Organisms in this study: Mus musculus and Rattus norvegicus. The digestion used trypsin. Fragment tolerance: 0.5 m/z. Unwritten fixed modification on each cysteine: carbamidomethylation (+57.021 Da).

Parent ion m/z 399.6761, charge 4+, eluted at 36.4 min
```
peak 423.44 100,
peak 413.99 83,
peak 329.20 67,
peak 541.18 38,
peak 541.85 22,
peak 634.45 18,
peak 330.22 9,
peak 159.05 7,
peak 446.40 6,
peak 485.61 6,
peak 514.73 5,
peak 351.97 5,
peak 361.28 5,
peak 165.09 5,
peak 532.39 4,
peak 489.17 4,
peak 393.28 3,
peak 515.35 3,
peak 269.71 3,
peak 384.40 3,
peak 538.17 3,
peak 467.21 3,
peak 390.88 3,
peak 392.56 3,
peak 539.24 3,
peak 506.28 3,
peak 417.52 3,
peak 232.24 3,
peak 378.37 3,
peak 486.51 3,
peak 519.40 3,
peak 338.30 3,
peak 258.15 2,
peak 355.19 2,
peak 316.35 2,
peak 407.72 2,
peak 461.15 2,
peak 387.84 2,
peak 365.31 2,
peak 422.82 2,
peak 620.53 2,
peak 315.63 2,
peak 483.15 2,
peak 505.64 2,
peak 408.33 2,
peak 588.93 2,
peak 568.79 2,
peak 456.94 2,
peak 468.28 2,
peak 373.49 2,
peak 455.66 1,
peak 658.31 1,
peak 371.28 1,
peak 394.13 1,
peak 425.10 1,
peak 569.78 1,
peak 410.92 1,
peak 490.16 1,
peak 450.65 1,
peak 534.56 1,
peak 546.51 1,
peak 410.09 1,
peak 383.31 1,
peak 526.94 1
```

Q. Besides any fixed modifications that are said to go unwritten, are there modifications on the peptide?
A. No reportable modification.

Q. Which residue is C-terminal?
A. It is arginine (R).

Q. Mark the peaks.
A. 423.44 b_10(3+), 329.20 y_3, 541.18 b_9(2+), 634.45 b_10(2+), 159.05 immonium W, 515.35 y_4, 467.21 b_4-H2O, 232.24 y_2

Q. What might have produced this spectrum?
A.
#1 MESHPHTTCWPGR: 99%

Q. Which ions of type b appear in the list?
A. b9 and b10.

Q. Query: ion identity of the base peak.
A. The signal at m/z 423.44 is annotated b_10(3+): the first 10 residues (MESHPHTTCW), charge 3+.

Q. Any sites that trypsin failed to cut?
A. Missed sites: 0.

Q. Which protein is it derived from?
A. Citron Rho-interacting kinase (Cit, P49025, Mus musculus), residues 1553 to 1565; the same sequence is also encoded elsewhere (other genes: 1).